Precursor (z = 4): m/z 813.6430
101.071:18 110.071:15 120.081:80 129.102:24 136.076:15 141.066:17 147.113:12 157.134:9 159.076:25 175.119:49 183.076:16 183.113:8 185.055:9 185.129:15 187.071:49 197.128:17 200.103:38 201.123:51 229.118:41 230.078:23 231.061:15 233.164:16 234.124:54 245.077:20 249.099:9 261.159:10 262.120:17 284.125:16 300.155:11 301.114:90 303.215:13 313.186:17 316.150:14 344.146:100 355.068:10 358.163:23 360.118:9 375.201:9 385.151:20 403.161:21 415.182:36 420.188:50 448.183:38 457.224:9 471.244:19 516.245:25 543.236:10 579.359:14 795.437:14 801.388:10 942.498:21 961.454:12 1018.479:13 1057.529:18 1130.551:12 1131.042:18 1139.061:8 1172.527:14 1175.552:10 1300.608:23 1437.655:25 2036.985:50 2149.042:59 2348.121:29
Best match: ADNFLDDLAQIDELIQHQDDFSELYKR
ID confidence: very strong
Mods: none; Formula: C143H215N37O50; Error: +0.3 ppm; Share of listed intensity explained: 56%; Bonds covered: 15 of 26; Protein match: ATP-dependent helicase/nuclease subunit A (addA, P23478); Residues: 254-280; Taxon: Bacillus subtilis; Observed mass: 3250.543 Da
Matched peaks: 344.146 is int LDD | 301.114 is b3 | 120.081 is immonium F | 2149.042 is y17 | 420.188 is a4 | 187.071 is b2 | 175.119 is y1 | 448.183 is b4 | 415.182 is int DDLA | 2348.121 is y19 | 1437.655 is y11 | 159.076 is a2 | 1300.608 is y10 | 942.498 is y7 | 471.244 is int IDEL | 101.071 is immonium Q | 1057.529 is y8 | 313.186 is int LAQ | 136.076 is immonium Y | 110.071 is immonium H | 795.437 is y6 | 579.359 is y4 | 1018.479 is y16++ | 303.215 is y2 | 1130.551 is y18-NH3++ | 300.155 is int DLA | 457.224 is int LDDL | 375.201 is int NFL | 1139.061 is y18++

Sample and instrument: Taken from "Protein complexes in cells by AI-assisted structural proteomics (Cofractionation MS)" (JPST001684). Source species: Bacillus subtilis subsp. subtilis str. 168. Conditions of this sample: strain: 168. Digestion of the proteins employed trypsin. The instrument was Q Exactive.